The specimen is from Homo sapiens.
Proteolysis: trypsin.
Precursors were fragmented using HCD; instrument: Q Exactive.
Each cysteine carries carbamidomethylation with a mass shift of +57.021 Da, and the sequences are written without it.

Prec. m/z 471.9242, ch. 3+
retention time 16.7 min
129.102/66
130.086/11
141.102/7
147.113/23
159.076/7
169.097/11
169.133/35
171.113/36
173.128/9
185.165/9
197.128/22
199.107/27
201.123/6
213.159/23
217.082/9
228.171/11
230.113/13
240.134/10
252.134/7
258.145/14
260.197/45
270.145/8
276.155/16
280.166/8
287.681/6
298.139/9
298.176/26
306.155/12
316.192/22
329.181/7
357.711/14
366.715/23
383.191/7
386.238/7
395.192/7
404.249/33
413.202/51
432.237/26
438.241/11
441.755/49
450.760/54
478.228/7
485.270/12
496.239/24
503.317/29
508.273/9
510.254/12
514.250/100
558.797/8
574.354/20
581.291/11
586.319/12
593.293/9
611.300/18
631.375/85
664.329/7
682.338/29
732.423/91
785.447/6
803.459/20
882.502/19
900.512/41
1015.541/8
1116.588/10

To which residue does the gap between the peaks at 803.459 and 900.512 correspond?
The observed gap, 97.053, agrees with the residue mass of proline (P), 97.053.

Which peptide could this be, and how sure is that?
TPVTDPATGAVKEK
Assignment confidence: very strong
Also possible: nothing close

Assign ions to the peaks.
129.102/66 y1-H2O
130.086/11 y1-NH3
141.102/7 internal-PA-CO
147.113/23 y1
159.076/7 internal-TG
169.097/11 internal-PA
169.133/35 internal-PV-CO
171.113/36 a2
173.128/9 internal-VT-CO
185.165/9 unassigned
197.128/22 internal-PV
199.107/27 b2
201.123/6 internal-VT
213.159/23 unassigned
217.082/9 internal-TD
228.171/11 internal-VK
230.113/13 internal-ATG
240.134/10 unassigned
252.134/7 internal-PAT-H2O
258.145/14 y2-H2O
260.197/45 unassigned
270.145/8 internal-PAT
276.155/16 y2
280.166/8 b3-H2O
287.681/6 y5^2+
298.139/9 unassigned
298.176/26 b3
306.155/12 unassigned
316.192/22 y6^2+
329.181/7 internal-TGAV
357.711/14 y7-H2O^2+
366.715/23 y7^2+
383.191/7 unassigned
386.238/7 y3-H2O
395.192/7 unassigned
404.249/33 y3
413.202/51 internal-PVTD
432.237/26 unassigned
438.241/11 y13^3+
441.755/49 y9-H2O^2+
450.760/54 y9^2+
478.228/7 unassigned
485.270/12 unassigned
496.239/24 b5-H2O
503.317/29 y4
508.273/9 y10^2+
510.254/12 internal-PVTDP
514.250/100 b5
558.797/8 y11^2+
574.354/20 y5
581.291/11 internal-PVTDPA
586.319/12 unassigned
593.293/9 b6-H2O
611.300/18 b6
631.375/85 y6
664.329/7 b7-H2O
682.338/29 b7
732.423/91 y7
785.447/6 y8-H2O
803.459/20 y8
882.502/19 y9-H2O
900.512/41 y9
1015.541/8 y10
1116.588/10 y11